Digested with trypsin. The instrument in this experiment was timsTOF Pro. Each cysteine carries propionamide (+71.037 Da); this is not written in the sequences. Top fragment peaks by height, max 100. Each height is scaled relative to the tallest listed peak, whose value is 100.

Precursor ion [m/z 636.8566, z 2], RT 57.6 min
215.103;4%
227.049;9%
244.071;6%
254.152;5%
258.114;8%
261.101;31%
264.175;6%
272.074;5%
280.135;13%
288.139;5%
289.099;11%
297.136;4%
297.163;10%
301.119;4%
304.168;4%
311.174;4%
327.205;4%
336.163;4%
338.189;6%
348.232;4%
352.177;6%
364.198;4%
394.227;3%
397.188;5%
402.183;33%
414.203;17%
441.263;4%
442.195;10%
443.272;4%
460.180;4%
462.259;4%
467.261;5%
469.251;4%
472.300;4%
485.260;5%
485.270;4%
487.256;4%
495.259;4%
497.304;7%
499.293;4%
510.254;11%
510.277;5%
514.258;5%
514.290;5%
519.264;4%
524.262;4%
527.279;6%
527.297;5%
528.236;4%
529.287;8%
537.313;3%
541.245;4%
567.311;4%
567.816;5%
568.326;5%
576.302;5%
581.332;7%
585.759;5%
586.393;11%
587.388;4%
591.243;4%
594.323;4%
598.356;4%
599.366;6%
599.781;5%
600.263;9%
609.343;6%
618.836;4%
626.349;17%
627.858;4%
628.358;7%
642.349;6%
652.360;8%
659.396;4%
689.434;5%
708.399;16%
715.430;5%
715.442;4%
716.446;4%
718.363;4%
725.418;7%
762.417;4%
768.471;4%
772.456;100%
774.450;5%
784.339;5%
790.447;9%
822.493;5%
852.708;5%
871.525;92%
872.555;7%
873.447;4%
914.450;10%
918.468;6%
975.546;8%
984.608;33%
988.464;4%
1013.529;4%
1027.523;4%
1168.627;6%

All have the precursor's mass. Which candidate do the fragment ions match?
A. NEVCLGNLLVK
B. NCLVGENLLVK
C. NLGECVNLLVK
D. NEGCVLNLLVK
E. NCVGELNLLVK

B = NCLVGENLLVK. Tally of matched b and y ions: 3 for A, 9 for B, 4 for C, 4 for D and 6 for E.

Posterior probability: 0.99
Fragment matches:
a2: 261.101
internal CL: 288.139
b2: 289.099
b3: 402.183
b5-NH3: 541.245
y5: 586.393
y6: 715.430
y7: 772.456
y8: 871.525
b8: 914.450
y9: 984.608
b9: 1027.523